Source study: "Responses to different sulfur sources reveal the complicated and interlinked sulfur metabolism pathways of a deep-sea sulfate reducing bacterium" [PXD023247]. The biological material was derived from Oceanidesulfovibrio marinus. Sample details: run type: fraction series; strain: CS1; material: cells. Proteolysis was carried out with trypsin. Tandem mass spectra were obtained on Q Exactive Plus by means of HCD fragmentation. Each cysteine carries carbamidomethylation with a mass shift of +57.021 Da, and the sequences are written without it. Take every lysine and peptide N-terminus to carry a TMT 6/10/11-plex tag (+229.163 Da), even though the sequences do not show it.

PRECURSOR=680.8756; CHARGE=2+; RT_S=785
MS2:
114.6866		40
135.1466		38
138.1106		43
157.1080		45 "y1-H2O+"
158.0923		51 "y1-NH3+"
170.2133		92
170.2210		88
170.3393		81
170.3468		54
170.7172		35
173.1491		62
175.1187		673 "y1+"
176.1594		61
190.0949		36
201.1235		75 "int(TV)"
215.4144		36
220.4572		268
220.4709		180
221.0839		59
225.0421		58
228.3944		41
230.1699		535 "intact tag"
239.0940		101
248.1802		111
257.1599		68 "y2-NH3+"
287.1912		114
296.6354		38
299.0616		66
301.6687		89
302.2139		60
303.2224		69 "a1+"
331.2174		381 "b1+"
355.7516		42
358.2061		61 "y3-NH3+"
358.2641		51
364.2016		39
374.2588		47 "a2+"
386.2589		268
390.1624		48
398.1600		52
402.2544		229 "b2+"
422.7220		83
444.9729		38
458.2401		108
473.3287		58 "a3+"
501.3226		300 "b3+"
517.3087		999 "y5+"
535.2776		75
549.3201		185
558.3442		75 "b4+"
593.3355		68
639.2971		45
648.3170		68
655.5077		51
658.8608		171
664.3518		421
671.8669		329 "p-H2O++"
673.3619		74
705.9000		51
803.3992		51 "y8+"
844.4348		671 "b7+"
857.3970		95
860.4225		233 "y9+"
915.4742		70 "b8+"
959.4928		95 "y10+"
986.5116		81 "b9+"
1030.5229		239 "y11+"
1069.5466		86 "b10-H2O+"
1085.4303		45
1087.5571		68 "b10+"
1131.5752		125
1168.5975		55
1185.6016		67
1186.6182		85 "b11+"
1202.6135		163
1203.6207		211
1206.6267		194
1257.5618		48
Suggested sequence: TAVGNGDAATVR, probability 99%
PTMs: only the fixed ones
Intensity explained: 54%
Neutral mass: 1359.737 Da
Specificity: one end was not made by the enzyme
Order not fixed by the main ion series: N5-D7